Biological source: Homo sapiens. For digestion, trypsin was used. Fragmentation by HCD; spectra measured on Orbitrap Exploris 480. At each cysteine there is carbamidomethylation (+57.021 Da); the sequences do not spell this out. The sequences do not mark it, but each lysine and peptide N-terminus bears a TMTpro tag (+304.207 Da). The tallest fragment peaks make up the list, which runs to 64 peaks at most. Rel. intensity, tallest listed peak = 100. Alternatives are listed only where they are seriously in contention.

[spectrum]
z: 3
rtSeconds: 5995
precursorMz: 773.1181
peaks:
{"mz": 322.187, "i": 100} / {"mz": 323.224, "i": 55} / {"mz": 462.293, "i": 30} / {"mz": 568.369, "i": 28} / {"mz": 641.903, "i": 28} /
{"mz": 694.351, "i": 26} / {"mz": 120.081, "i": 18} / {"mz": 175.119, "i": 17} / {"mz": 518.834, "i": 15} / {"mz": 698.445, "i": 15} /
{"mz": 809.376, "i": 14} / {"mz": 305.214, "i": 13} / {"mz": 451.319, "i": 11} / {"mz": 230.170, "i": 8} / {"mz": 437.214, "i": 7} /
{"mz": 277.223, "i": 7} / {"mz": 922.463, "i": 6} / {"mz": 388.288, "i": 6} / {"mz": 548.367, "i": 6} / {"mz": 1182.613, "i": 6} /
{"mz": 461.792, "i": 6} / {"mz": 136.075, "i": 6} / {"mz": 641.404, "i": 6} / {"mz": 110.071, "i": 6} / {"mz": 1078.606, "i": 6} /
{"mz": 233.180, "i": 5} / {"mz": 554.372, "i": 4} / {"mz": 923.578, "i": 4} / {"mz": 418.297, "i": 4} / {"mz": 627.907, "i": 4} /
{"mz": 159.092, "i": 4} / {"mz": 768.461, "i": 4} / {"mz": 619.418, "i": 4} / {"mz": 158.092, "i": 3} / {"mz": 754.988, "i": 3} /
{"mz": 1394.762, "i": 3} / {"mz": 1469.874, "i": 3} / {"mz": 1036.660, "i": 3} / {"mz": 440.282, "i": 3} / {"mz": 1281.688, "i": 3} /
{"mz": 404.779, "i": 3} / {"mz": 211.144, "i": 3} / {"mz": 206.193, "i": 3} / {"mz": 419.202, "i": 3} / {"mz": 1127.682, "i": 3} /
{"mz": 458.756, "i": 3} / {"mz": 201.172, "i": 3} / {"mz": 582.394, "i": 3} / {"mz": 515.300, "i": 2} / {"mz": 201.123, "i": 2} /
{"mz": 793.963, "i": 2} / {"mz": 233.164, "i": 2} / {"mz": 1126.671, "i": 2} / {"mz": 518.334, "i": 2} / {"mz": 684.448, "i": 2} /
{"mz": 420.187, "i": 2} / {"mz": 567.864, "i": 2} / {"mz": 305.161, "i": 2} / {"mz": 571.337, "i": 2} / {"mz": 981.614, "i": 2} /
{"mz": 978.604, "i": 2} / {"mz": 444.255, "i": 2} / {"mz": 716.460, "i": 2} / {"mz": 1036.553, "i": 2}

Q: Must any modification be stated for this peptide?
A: Yes, deamidation on N13.

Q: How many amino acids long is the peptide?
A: Residues: 15.

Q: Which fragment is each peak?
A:
immonium F	120.081
y1-NH3	158.092
y1	175.119
internal SI	201.123
y2-NH3	305.161
intact tag	305.214
y2	322.187
b2^2	404.779
y3-H2O	419.202
y3-NH3	420.187
y3	437.214
b3^2	462.293
b4^2	518.834
b5^2	568.369
b6^2	641.903
y6	694.351
b7^2	698.445
b8^2	754.988
y7	809.376
y8	922.463
b3	923.578
b4	1036.660
y10	1182.613
y11	1281.688
y12	1394.762

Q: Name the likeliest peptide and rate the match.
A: {"KADIVFLLDGSIN(deam)FR": 0.99}

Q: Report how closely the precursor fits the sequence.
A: -0.6 ppm, based on a calculated m/z of 773.1186.

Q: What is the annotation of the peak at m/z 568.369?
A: m/z 568.369 is labelled b5^2, which refers to the first 5 residues (KADIV), charge 2+.

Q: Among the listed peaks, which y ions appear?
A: y1, y2, y3, y6, y7, y8, y10, y11 and y12.